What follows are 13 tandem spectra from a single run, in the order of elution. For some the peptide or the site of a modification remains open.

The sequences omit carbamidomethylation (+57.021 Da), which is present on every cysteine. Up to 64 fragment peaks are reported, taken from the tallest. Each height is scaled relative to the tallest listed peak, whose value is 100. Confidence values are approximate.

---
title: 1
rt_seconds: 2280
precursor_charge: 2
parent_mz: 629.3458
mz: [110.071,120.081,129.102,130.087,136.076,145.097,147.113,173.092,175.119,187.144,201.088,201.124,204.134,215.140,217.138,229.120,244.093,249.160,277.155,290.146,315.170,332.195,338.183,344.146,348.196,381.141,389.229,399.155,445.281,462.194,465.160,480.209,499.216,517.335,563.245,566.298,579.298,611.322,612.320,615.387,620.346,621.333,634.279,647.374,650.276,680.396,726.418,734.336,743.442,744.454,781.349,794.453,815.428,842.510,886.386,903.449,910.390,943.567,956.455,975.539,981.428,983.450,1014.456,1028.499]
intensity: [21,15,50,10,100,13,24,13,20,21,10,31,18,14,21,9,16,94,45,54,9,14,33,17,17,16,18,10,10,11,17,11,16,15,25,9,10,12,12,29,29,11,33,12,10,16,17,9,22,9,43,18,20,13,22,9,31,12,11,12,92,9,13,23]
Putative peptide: QN[Deamidated]ATVQGLIQGK 0.98
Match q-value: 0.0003
Marked peaks: [(147.113, "y1"), (204.134, "y2"), (332.195, "y3"), (445.281, "y4"), (615.387, "y6"), (743.442, "y7"), (842.510, "y8"), (943.567, "y9"), (244.093, "b2"), (129.102, "y1-H2O"), (130.087, "y1-NH3"), (315.170, "y3-NH3"), (726.418, "y7-NH3"), (399.155, "b4-NH3"), (620.346, "precursor-H2O^2")]

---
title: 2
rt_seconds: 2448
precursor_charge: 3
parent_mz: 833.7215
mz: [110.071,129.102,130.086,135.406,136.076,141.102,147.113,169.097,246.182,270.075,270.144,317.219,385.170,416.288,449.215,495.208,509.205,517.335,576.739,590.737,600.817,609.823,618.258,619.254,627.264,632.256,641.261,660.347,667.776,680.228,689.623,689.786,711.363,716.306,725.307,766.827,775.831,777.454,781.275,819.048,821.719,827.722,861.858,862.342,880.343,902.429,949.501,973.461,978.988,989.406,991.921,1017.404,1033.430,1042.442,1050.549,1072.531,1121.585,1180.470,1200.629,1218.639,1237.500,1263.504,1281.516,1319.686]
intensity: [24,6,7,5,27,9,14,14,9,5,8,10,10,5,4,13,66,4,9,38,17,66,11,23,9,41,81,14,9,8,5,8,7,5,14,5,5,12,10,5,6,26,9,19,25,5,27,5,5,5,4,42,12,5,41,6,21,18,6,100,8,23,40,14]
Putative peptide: DN[Ammonia-loss]GDGTHTVHYTPATDGPYTVAVK 0.70
Marked peaks: [(147.113, "y1"), (246.182, "y2"), (317.219, "y3"), (416.288, "y4"), (517.335, "y5"), (777.454, "y7"), (949.501, "y9"), (1050.549, "y10"), (1121.585, "y11"), (1218.639, "y12"), (609.823, "y12^2"), (1319.686, "y13"), (660.347, "y13^2"), (978.988, "y18^2"), (270.075, "b3"), (680.228, "b7"), (781.275, "b8"), (880.343, "b9"), (1017.404, "b10"), (509.205, "b10^2"), (1180.470, "b11"), (590.737, "b11^2"), (1281.516, "b12"), (641.261, "b12^2"), (689.786, "b13^2"), (725.307, "b14^2"), (775.831, "b15^2"), (861.858, "b17^2"), (991.921, "b19^2"), (1042.442, "b20^2"), (129.102, "y1-H2O"), (130.086, "y1-NH3"), (1200.629, "y12-H2O"), (600.817, "y12-H2O^2"), (862.342, "b9-H2O"), (1263.504, "b12-H2O"), (632.256, "b12-H2O^2"), (716.306, "b14-H2O^2"), (766.827, "b15-H2O^2"), (1033.430, "b20-H2O^2"), (989.406, "a10"), (827.722, "precursor-H2O^3"), (141.102, "int(PA-CO)"), (169.097, "int(PA)"), (270.144, "int(TPA)"), (385.170, "int(PATD)"), (110.071, "H immonium"), (136.076, "Y immonium")]

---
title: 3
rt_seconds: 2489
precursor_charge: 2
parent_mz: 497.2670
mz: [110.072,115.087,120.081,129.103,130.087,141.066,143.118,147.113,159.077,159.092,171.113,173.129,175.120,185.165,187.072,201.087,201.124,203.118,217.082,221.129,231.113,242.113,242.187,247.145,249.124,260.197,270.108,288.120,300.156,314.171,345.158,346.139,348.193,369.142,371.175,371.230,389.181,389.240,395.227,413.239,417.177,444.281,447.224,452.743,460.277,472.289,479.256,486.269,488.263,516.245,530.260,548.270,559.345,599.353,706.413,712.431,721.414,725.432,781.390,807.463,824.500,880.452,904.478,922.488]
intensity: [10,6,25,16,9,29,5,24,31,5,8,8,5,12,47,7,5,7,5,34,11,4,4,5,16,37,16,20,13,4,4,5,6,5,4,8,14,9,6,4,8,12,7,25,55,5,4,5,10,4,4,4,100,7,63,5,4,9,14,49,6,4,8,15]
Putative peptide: AN[Deamidated]TFVAELK 0.99
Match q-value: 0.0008
Marked peaks: [(147.113, "y1"), (260.197, "y2"), (389.240, "y3"), (460.277, "y4"), (559.345, "y5"), (706.413, "y6"), (807.463, "y7"), (922.488, "y8"), (187.072, "b2"), (288.120, "b3"), (129.103, "y1-H2O"), (130.087, "y1-NH3"), (242.187, "y2-H2O"), (371.230, "y3-H2O"), (395.227, "y7-H2O^2"), (904.478, "y8-H2O"), (452.743, "y8-H2O^2"), (270.108, "b3-H2O"), (417.177, "b4-H2O"), (516.245, "b5-H2O"), (159.077, "a2"), (488.263, "precursor-H2O^2"), (143.118, "int(VA-CO)"), (171.113, "int(VA)"), (201.087, "int(AE)"), (217.082, "int(N[Deamidated]T)"), (221.129, "int(TF-CO)"), (231.113, "int(TF-H2O)"), (247.145, "int(FV)"), (249.124, "int(TF)"), (300.156, "int(VAE)"), (314.171, "int(AEL)"), (348.193, "int(TFV)"), (413.239, "int(VAEL)"), (447.224, "int(FVAE)"), (120.081, "F immonium")]

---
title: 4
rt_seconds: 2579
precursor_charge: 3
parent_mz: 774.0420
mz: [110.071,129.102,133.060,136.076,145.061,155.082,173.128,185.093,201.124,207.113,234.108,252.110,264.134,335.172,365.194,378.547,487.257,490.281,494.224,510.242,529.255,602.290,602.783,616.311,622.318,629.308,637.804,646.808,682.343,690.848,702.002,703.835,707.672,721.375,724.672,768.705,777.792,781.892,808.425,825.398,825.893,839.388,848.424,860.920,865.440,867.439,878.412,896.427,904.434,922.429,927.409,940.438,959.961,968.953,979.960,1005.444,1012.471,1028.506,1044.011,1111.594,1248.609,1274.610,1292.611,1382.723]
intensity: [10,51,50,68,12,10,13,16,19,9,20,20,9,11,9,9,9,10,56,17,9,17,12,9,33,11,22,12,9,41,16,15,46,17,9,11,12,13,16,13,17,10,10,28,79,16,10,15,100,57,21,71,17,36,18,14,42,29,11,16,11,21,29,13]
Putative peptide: LSLEGDHSTPPSAYGSVKPYTN 0.99
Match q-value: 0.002
Marked peaks: [(133.060, "y1"), (234.108, "y2"), (494.224, "y4"), (622.318, "y5"), (808.425, "y7"), (865.440, "y8"), (1028.506, "y9"), (690.848, "y13^2"), (201.124, "b2"), (839.388, "b8"), (940.438, "b9"), (1292.611, "b13"), (646.808, "b13^2"), (1044.011, "b20^2"), (848.424, "y8-NH3"), (922.429, "b9-H2O"), (510.242, "b10-H2O^2"), (602.290, "b12-H2O^2"), (1274.610, "b13-H2O"), (637.804, "b13-H2O^2"), (173.128, "a2"), (145.061, "int(GS)"), (185.093, "int(PS)"), (110.071, "H immonium"), (136.076, "Y immonium")]

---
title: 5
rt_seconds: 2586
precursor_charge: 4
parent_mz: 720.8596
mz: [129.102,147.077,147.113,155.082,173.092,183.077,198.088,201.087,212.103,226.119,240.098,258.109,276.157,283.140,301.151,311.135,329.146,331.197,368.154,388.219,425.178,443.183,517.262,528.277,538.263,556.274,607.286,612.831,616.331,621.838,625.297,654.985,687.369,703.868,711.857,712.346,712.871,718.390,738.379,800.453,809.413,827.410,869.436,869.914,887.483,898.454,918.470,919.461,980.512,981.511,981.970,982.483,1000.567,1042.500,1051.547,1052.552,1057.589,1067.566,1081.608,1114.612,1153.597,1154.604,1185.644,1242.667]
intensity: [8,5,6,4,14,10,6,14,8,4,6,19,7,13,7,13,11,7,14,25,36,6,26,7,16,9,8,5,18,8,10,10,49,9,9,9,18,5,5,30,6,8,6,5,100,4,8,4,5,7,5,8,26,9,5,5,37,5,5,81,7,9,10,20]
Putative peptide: none found

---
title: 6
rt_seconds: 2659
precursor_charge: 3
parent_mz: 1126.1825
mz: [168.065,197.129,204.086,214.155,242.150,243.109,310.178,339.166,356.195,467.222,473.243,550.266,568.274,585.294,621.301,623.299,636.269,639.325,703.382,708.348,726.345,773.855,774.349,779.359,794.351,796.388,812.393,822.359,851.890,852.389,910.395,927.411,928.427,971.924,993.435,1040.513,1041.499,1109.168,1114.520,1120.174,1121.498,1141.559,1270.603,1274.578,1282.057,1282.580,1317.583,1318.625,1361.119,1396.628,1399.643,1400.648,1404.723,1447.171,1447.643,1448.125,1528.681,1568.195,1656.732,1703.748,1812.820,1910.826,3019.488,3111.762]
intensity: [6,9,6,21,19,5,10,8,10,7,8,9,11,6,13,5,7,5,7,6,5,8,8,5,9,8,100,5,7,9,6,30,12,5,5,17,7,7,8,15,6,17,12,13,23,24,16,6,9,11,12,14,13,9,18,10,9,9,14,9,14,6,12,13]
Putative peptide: QLNQTASAPNHTADN[Deamidated]GVGAEEETLDPNQYYK 0.65; QLNQTASAPN[Deamidated]HTADNGVGAEEETLDPNQYYK 0.30
These differ only in where the modification sits.
Marked peaks (first sequence): [(310.178, "y2"), (473.243, "y3"), (812.393, "y6"), (927.411, "y7"), (1040.513, "y8"), (1141.559, "y9"), (1270.603, "y10"), (1399.643, "y11"), (1528.681, "y12"), (1656.732, "y14"), (1812.820, "y16"), (1282.057, "y23^2"), (1317.583, "y24^2"), (1361.119, "y25^2"), (1396.628, "y26^2"), (1568.195, "y29^2"), (242.150, "b2"), (356.195, "b3"), (585.294, "b5"), (910.395, "y7-NH3"), (1910.826, "y17-NH3"), (339.166, "b3-NH3"), (467.222, "b4-NH3"), (568.274, "b5-NH3"), (726.345, "b7-NH3"), (796.388, "b8-H2O"), (623.299, "b12-H2O^2"), (773.855, "b15-H2O^2"), (774.349, "b15-NH3^2"), (1703.748, "b17-NH3"), (851.890, "b17-H2O^2"), (852.389, "b17-NH3^2"), (1274.578, "b25-NH3^2"), (214.155, "a2"), (1120.174, "precursor-H2O^3"), (243.109, "int(NQ)"), (1400.648, "y11 M+1")]

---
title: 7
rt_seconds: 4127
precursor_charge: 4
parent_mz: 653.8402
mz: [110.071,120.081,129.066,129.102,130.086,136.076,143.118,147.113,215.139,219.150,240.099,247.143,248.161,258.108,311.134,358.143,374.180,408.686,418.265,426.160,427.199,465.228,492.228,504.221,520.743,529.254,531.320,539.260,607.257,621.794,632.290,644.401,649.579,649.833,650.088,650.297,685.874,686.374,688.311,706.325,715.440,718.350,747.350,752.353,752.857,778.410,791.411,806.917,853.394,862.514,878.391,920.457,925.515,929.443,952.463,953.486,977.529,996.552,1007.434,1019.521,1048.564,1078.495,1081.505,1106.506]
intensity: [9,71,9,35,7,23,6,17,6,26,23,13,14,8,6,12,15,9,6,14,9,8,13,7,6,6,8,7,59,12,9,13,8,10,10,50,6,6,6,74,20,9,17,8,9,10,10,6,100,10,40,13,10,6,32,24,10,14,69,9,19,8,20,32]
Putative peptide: KSN[Deamidated]AHYNLQNAFNLAEQHLGLTK 0.85; KSNAHYN[Deamidated]LQNAFNLAEQHLGLTK 0.10
These differ only in where the modification sits.
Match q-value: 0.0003
Marked peaks (first sequence): [(147.113, "y1"), (248.161, "y2"), (418.265, "y4"), (925.515, "y8"), (996.552, "y9"), (685.874, "y12^2"), (778.410, "y14^2"), (539.260, "b5"), (408.686, "b7^2"), (929.443, "b8"), (465.228, "b8^2"), (529.254, "b9^2"), (621.794, "b11^2"), (752.353, "b13^2"), (129.102, "y1-H2O"), (130.086, "y1-NH3"), (520.743, "b9-NH3^2"), (649.579, "precursor-NH3^4"), (110.071, "H immonium"), (120.081, "F immonium"), (136.076, "Y immonium"), (649.833, "precursor-NH3^4 M+1"), (650.088, "precursor-NH3^4 M+2"), (686.374, "y12^2 M+1"), (752.857, "b13^2 M+1")]

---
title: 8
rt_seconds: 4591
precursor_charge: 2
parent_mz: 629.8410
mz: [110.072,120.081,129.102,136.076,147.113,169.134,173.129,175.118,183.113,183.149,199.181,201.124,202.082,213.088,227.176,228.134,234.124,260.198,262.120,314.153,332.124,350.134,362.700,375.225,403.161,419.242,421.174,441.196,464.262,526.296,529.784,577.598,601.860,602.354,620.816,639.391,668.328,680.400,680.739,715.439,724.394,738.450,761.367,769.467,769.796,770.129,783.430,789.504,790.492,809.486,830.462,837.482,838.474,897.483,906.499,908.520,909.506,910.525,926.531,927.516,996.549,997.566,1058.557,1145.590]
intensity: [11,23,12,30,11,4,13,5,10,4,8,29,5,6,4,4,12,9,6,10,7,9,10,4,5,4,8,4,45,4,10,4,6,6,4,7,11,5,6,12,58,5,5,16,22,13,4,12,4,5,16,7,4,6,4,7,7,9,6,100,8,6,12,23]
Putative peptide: unknown

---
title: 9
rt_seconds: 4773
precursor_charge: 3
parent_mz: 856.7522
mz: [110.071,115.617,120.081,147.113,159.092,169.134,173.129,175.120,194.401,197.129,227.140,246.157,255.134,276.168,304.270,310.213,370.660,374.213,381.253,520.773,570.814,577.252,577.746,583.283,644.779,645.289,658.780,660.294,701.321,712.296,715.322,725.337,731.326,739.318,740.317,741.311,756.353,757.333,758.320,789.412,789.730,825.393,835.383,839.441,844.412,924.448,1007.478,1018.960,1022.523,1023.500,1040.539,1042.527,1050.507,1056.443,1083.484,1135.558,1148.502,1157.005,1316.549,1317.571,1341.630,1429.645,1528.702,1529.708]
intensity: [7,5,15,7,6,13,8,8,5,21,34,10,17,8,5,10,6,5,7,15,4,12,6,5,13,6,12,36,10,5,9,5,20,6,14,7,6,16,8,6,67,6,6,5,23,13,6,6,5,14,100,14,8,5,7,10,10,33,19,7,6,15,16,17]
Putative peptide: FN[Deamidated]DEHIPDSPYLVPVIAPSDDAR 0.85
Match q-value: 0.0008
Marked peaks: [(175.120, "y1"), (246.157, "y2"), (660.294, "y6"), (731.326, "y7"), (844.412, "y8"), (1040.539, "y10"), (520.773, "y10^2"), (1056.443, "b9"), (577.252, "b10^2"), (1316.549, "b11"), (658.780, "b11^2"), (1429.645, "b12"), (715.322, "b12^2"), (1528.702, "b13"), (1022.523, "y10-H2O"), (1023.500, "y10-NH3"), (739.318, "b6-H2O"), (169.134, "int(VP-CO)"), (197.129, "int(VP)"), (310.213, "int(LVP)"), (381.253, "int(PVIA)"), (110.071, "H immonium"), (120.081, "F immonium"), (1529.708, "b13 M+1")]

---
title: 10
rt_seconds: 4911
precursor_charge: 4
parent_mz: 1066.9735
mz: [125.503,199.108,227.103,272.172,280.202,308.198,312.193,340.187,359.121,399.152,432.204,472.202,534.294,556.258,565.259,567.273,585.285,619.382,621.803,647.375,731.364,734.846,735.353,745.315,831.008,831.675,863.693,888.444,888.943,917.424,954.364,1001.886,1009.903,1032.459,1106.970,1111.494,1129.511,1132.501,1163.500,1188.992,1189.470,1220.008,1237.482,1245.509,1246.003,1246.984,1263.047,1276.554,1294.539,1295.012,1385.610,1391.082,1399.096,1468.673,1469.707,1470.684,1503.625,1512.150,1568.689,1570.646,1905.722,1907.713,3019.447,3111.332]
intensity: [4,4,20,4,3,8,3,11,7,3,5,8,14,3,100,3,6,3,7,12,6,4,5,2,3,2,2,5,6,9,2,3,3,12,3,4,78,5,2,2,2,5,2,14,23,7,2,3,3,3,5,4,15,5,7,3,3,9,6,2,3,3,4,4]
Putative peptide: DGGELLCCDTCPSSYHIHCLNPPLPEIPN[Deamidated]GEWLCPR 0.90
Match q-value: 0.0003
Marked peaks: [(272.172, "y2"), (432.204, "y3"), (731.364, "y5"), (917.424, "y7"), (1032.459, "y8"), (1129.511, "y9"), (565.259, "y9^2"), (621.803, "y10^2"), (1468.673, "y12"), (734.846, "y12^2"), (888.444, "y15^2"), (359.121, "b4"), (472.202, "b5"), (585.285, "b6"), (745.315, "b7"), (1245.509, "b21^2"), (1399.096, "b24^2"), (1512.150, "b26^2"), (1568.689, "b27^2"), (1111.494, "y9-H2O"), (556.258, "y9-H2O^2"), (567.273, "b6-H2O"), (1503.625, "b26-NH3^2"), (199.108, "int(PE-CO)"), (227.103, "int(PE)"), (308.198, "int(PPL)"), (340.187, "int(LPE)"), (399.152, "int(PN[Deamidated]GE)"), (534.294, "int(PPLPE)"), (647.375, "int(PPLPEI)"), (735.353, "y12^2 M+1"), (888.943, "y15^2 M+1"), (1246.003, "b21^2 M+1")]

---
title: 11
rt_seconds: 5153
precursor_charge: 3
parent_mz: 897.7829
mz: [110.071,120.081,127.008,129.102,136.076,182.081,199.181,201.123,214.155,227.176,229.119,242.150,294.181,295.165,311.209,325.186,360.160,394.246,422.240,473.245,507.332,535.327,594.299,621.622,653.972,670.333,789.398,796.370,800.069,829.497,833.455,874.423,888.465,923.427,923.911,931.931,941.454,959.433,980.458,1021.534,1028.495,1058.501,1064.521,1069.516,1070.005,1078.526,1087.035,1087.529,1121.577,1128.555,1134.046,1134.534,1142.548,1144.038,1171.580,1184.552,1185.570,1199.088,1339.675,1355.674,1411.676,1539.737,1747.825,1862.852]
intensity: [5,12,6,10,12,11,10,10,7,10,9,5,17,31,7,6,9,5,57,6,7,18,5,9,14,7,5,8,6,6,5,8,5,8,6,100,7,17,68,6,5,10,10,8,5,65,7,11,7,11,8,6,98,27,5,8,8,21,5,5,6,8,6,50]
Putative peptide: DLMLMSHLQDNIQHADPPVQILY 0.99
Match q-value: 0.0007
Marked peaks: [(182.081, "y1"), (295.165, "y2"), (229.119, "b2"), (360.160, "b3"), (473.245, "b4"), (941.454, "b8"), (1069.516, "b9"), (1184.552, "b10"), (1411.676, "b12"), (1539.737, "b13"), (1747.825, "b15"), (874.423, "b15^2"), (1862.852, "b16"), (931.931, "b16^2"), (980.458, "b17^2"), (1078.526, "b19^2"), (1142.548, "b20^2"), (1199.088, "b21^2"), (923.427, "b16-NH3^2"), (1070.005, "b19-NH3^2"), (1134.046, "b20-NH3^2"), (201.123, "a2"), (199.181, "int(IL-CO)"), (214.155, "int(LQ-CO)"), (227.176, "int(IL)"), (242.150, "int(LQ)"), (294.181, "int(PPV)"), (325.186, "int(PVQ)"), (422.240, "int(PPVQ)"), (535.327, "int(PPVQI)"), (110.071, "H immonium"), (136.076, "Y immonium")]

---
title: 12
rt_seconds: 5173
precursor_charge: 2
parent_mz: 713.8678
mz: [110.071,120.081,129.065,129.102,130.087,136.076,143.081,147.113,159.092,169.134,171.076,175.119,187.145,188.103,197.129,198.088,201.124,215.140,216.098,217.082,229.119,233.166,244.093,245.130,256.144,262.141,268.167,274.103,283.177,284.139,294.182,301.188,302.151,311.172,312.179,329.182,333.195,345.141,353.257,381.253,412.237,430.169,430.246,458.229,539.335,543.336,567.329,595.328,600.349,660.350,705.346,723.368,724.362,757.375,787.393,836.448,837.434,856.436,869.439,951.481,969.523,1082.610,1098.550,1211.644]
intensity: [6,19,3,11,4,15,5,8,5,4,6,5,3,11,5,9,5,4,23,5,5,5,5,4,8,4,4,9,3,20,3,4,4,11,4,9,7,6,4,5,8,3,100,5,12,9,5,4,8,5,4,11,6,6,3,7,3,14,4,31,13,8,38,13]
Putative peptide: NTLFN[Deamidated]LSNFLDK 0.95
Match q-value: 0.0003
Marked peaks: [(147.113, "y1"), (262.141, "y2"), (723.368, "y6"), (836.448, "y7"), (951.481, "y8"), (1098.550, "y9"), (1211.644, "y10"), (216.098, "b2"), (329.182, "b3"), (129.102, "y1-H2O"), (130.087, "y1-NH3"), (198.088, "b2-H2O"), (311.172, "b3-H2O"), (188.103, "a2"), (301.188, "a3"), (705.346, "precursor-NH3^2"), (120.081, "F immonium")]

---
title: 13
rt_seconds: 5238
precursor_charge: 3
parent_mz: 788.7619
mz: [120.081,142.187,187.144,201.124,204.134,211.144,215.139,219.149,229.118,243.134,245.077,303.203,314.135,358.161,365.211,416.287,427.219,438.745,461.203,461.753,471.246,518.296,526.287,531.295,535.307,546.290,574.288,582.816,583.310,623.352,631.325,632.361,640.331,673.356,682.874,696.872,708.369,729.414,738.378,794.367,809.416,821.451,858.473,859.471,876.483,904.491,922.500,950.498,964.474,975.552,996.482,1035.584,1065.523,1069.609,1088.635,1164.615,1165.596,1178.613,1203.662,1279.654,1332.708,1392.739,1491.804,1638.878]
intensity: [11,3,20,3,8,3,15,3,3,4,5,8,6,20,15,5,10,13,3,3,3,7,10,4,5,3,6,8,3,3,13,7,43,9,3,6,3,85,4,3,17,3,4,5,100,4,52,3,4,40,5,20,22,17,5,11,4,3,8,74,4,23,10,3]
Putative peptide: PLMPNQSIDVSLPLNTLGPVMK 0.40
Marked peaks: [(531.295, "y5"), (859.471, "y8"), (1069.609, "y10"), (535.307, "y10^2"), (211.144, "b2"), (996.482, "b9")]

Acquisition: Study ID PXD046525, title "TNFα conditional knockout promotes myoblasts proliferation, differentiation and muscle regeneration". The sample was taken from Mus musculus. The sample: material: primary myoblasts; genotype: floxed control (Tnf flox); time: 2 days differentiation; extract: nuclear protein fraction. Digestion: trypsin. Measured on Orbitrap Exploris 480 (HCD).